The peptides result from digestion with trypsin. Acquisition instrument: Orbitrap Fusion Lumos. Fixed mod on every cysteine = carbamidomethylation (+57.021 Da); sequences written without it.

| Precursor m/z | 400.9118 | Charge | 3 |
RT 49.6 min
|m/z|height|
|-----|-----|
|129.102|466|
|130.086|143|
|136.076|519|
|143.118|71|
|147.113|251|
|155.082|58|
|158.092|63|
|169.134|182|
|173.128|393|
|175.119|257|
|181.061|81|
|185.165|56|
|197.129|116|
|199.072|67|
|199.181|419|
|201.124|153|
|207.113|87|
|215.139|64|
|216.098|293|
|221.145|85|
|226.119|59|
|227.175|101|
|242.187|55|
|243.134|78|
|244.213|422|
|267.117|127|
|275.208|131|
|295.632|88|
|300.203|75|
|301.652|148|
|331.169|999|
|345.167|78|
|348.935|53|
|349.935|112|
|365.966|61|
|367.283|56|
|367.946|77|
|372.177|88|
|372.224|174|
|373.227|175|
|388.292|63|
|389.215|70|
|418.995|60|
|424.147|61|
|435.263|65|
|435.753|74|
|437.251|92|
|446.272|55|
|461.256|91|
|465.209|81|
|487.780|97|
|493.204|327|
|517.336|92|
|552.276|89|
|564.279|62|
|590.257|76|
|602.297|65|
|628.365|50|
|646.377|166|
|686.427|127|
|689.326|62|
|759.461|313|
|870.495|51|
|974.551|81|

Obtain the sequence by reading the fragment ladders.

The precursor ion at m/z 400.9118 carries charge 3+, so its neutral mass is 1199.714 Da.

y series, C-terminal end first, starting from the mass of water plus a proton (19.018):
y1 147.113: +128.095 = K
y2 275.208: +128.095 = K
y3 388.292: +113.084 = L/I
y4 517.336: +129.044 = E
y5 646.377: +129.041 = E
y6 759.461: +113.084 = L/I
y8 974.551: +215.090 = a gap that may be N + T, or Q + S (this step gives no order)
Remaining mass between the last y ion and MH+: 226.17 = tentatively L/I + L/I

From these steps alone: [226.17 Da][215.090 Da]LEELKK. L is written for L/I.

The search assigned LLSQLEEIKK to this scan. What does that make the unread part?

- LL: calculated 226.168, observed 226.17
- SQ: calculated 215.091, observed 215.090
Its calculated mass is 1199.713 Da, and the precursor gives 1199.714.

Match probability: 0.99
Peak assignments: {"y1-H2O": 129.10, "y1-NH3": 130.09, "y1": 147.11, "a2": 199.18, "b2": 227.18, "y2": 275.21, "internal LEE": 372.18, "y3": 388.29, "y7-NH3++": 435.75, "y8++": 487.78, "y4": 517.34, "y5-H2O": 628.37, "y5": 646.38, "y6": 759.46, "y7-NH3": 870.50, "y8": 974.55}